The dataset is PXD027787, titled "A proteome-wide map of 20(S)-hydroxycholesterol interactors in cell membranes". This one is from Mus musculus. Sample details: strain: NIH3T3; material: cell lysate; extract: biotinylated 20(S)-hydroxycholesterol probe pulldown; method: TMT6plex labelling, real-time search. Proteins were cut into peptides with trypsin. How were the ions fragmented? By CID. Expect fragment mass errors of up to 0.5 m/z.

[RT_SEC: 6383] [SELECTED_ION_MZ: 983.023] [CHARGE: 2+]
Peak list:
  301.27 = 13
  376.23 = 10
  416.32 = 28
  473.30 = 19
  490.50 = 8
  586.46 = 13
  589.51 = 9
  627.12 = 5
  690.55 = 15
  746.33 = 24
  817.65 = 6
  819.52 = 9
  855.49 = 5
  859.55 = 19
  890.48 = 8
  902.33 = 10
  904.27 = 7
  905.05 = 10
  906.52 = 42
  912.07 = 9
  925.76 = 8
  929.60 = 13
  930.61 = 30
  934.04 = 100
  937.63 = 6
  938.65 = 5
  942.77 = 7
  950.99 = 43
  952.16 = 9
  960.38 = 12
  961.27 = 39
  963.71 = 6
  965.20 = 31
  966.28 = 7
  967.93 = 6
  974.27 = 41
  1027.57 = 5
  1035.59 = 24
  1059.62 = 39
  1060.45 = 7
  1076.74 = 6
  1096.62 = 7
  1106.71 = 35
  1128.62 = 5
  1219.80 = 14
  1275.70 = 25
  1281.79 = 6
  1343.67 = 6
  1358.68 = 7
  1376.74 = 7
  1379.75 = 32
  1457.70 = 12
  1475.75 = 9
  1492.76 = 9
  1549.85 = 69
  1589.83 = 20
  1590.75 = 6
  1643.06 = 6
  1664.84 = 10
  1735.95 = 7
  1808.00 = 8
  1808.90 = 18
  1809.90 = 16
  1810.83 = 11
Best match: [TMT6plex]-ADGLC[Carbamidomethyl]LAESETVNK[TMT6plex], 99%
Explained intensity: 58%
Backbone bonds with an ion: 13 of 13
Protein match: Ankyrin repeat and LEM domain-containing protein 2 (Ankle2, Q6P1H6)
Position in protein: 290-303
Protein's organism: Mus musculus
Stretches of unproven order: none
Identified fragments:
301.27	b1+
376.23	y1+
416.32	b2+
473.30	b3+
490.50	y2+
586.46	b4+
589.51	y3+
690.55	y4+
746.33	b5+
819.52	y5+
859.55	b6+
906.52	y6+
930.61	b7+
974.27	parent-H2O++
1035.59	y7+
1059.62	b8+
1060.45	b8+ 13C
1106.71	y8+
1128.62	b9-H2O+
1219.80	y9+
1275.70	b10+
1358.68	b11-H2O+
1376.74	b11+
1379.75	y10+
1457.70	b12-H2O+
1475.75	b12+
1492.76	y11+
1549.85	y12+
1589.83	b13+
1590.75	b13+ 13C
1664.84	y13+